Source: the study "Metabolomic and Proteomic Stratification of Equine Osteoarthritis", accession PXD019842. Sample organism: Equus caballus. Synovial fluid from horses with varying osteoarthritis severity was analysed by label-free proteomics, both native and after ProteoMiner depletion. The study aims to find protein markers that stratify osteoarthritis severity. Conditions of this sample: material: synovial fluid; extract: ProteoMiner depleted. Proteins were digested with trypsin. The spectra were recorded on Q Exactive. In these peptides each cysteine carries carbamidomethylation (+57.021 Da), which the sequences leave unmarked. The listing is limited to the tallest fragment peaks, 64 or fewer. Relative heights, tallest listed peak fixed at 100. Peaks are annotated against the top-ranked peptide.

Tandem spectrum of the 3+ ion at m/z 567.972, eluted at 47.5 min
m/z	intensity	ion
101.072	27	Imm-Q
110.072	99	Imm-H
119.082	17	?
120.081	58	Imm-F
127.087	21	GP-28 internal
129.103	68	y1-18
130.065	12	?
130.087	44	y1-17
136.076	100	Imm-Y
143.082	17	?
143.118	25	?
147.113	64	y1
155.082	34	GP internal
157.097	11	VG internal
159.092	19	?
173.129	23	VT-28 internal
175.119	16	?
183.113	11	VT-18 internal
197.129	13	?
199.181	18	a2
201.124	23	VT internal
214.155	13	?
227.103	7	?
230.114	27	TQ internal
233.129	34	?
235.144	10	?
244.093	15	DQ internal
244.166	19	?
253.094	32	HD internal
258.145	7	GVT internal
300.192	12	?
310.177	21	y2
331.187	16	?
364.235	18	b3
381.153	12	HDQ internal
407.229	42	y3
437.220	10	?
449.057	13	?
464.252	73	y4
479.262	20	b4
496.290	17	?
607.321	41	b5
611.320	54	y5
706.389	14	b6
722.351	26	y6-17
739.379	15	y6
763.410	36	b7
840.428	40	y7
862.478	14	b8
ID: LLHDQVGVTQFGPYK
Probability correct: 0.99
Mods: none | Elemental formula: C79H120N20O22 | Calculated monoisotopic mass: 1700.8886 Da | Intensity explained: 80% | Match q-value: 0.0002 | Observed mass: 1700.894 Da | Stretches of unproven order: L1-H3